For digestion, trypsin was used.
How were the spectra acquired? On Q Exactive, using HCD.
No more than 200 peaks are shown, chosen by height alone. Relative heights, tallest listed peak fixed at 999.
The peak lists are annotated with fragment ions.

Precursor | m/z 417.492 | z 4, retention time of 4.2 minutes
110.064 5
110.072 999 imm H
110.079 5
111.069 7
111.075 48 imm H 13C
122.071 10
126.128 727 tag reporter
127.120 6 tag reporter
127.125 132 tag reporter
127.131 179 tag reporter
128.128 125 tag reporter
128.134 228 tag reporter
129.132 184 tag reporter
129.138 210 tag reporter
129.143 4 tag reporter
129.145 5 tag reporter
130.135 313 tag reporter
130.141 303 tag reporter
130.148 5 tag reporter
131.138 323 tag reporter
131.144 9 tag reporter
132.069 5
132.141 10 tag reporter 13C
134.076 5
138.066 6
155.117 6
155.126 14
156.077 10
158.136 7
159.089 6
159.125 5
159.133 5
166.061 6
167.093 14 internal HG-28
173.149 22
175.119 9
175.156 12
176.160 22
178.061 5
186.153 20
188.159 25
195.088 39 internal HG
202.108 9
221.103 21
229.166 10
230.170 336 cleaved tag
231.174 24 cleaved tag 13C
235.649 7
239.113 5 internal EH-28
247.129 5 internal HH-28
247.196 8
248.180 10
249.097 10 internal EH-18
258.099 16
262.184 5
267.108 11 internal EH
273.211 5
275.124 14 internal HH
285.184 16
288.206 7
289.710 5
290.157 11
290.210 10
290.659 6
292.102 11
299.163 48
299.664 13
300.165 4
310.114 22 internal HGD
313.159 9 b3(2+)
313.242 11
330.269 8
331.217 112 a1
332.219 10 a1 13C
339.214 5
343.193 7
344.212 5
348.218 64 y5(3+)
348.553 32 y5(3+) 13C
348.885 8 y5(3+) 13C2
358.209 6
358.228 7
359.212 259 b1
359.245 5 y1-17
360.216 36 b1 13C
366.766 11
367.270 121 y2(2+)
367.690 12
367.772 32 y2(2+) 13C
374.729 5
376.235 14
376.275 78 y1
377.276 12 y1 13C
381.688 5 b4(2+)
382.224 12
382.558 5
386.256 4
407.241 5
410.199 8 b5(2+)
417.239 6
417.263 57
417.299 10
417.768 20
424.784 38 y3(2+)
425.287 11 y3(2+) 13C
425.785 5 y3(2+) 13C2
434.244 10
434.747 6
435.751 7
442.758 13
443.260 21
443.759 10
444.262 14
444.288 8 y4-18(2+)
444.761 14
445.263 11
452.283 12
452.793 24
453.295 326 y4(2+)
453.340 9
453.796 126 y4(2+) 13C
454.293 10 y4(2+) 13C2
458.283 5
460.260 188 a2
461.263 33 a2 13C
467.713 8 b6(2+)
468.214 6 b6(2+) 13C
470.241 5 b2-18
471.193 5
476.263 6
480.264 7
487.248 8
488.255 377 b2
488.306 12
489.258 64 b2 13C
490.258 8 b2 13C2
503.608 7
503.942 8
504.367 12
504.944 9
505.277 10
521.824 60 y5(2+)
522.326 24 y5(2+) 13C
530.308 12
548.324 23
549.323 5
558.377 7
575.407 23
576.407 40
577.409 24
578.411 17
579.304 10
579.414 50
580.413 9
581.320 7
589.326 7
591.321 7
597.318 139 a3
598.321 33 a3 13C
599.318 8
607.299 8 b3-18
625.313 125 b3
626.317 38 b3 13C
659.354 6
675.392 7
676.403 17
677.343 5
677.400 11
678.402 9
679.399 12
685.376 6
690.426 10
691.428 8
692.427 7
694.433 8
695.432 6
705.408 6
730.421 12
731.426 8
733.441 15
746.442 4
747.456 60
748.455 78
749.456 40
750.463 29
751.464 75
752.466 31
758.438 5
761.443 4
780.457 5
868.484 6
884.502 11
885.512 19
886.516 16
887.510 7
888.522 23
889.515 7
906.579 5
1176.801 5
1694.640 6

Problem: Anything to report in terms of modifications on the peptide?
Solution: Yes, list a TMT 6/10/11-plex tag on the N-terminus, a TMT 6/10/11-plex tag on K7 and a TMT 6/10/11-plex tag on K8.

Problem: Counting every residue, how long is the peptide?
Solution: Residue count: 8.

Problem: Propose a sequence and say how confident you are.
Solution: [+229.1629]-EEHHGDK[+229.1629]K[+229.1629]
Conf.: 0.99

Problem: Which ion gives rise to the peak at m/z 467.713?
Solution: At m/z 467.713: b6(2+), corresponding to the first 6 residues (EEHHGD), charge 2+.

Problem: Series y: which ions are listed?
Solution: y1, y2, y3, y4 and y5.

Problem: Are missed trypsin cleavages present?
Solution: The chain stayed uncut after K7, which makes 1.